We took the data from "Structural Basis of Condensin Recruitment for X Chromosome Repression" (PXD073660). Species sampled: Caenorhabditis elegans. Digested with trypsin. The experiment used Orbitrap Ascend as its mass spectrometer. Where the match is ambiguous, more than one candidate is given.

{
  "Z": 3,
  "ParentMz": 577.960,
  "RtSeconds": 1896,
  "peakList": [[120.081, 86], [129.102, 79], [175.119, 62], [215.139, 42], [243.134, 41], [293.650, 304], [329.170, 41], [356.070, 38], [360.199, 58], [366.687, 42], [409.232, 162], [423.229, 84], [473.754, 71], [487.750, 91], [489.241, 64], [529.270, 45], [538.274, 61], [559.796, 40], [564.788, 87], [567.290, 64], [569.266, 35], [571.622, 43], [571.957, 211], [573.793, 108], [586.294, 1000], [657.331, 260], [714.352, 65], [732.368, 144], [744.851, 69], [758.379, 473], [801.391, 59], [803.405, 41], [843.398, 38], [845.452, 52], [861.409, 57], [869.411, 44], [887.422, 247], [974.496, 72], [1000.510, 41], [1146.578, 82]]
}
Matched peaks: 175.119 is y1 +R, 360.199 is y3 +NA, 489.241 is y4 +E, 586.294 is y5 +P, 293.650 is y5 2+, 657.331 is y6 +A, 329.170 is y6 2+, 758.379 is y7 +T, 887.422 is y8 +E, 1000.510 is y9 +I, 732.368 is b5, 366.687 is b5 2+, 845.452 is b6 +I, 423.229 is b6 2+, 974.496 is b7 +E, 487.750 is b7 2+, 538.274 is b8 2+ +T, 1146.578 is b9 +A, 573.793 is b9 2+, 569.266 is y5-NH3, 869.411 is y8-H2O, 714.352 is b5-H2O, 529.270 is b8-H2O 2+, 564.788 is b9-H2O 2+, 571.957 is prec-H2O 3+, 215.139 is internal EI-CO, 243.134 is internal EI, 120.081 is imm F
Peptide matches: {"[Acetyl]-REKFEIETAPENAR": 0.70, "REK[Acetyl]FEIETAPENAR": 0.10}
The fragments leave the site open.